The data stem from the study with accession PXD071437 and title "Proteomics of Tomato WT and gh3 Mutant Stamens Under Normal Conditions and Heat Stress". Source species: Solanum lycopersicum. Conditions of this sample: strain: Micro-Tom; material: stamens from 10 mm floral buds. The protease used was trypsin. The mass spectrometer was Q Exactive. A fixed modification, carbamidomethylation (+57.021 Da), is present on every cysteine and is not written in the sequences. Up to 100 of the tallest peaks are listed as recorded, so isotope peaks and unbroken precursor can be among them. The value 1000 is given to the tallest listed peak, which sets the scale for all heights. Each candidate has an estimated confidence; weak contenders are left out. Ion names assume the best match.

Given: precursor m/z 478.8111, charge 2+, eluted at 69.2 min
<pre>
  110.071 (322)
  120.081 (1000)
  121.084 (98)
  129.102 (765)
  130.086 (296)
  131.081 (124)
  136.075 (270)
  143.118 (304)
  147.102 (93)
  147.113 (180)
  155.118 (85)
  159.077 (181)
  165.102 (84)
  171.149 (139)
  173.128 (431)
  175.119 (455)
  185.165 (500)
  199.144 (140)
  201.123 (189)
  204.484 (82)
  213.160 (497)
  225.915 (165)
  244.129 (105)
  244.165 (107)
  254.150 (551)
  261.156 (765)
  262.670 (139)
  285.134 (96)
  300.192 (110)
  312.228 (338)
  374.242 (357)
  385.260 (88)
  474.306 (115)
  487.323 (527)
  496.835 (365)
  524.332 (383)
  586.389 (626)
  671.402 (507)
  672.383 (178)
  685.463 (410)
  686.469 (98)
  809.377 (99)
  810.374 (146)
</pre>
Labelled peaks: 129.102 [y1-18], 130.086 [y1-17], 131.081 [a2], 147.113 [y1], 159.077 [b2], 244.129 [y2-17], 244.165 [y4^2+], 254.150 [b3-18], 261.156 [y2], 300.192 [SLV internal], 312.228 [LVV internal], 374.242 [y3], 487.323 [y4], 586.389 [y5], 685.463 [y6], 686.469 [y6 isotope]
Call: ASLVVLLNK (prob. 0.99)
Explained intensity: 44%
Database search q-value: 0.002
Source protein: Histidine--tRNA ligase, cytoplasmic (LOC101251038, A0A3Q7EPE9)
Protein positions: 75-83